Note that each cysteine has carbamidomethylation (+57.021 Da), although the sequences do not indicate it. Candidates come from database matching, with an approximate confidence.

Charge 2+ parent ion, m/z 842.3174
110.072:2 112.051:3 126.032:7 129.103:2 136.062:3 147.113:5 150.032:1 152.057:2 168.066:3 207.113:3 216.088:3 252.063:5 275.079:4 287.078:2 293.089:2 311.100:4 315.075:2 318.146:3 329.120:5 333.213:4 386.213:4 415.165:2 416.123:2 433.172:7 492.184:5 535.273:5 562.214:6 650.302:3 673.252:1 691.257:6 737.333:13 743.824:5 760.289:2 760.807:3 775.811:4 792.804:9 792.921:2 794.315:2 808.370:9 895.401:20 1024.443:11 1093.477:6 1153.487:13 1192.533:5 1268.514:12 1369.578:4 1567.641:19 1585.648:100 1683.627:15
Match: S(ph)FTDEESASDSDSVK, 99%
Calculated mass: 1682.6196 Da | Precursor mass error: +0.4 ppm | Matched intensity: 39% | Backbone bonds with an ion: 11 of 14 | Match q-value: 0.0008 | Precursor neutral mass: 1682.620 Da | Residues the ladder does not order: S1-F2, S11-D12, S13-V14
Peak assignments: 895.40 (y9) | 1683.63 (parent) | 737.33 (y7) | 1153.49 (y11) | 1268.51 (y12) | 1024.44 (y10) | 808.37 (y8) | 433.17 (b4-H3PO4) | 562.21 (b5-H3PO4) | 691.26 (b6-H3PO4) | 147.11 (y1) | 535.27 (y5) | 333.21 (y3) | 318.15 (b3-H3PO4) | 650.30 (y6) | 315.08 (b2) | 287.08 (a2) | 416.12 (b3) | 129.10 (y1-H2O)

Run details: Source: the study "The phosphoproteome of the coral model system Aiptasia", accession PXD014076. Sample organism: Exaiptasia diaphana. The sample was digested using trypsin. These are deconvoluted peaks, so an ion of higher charge, the precursor included, can appear at its 1+ m/z.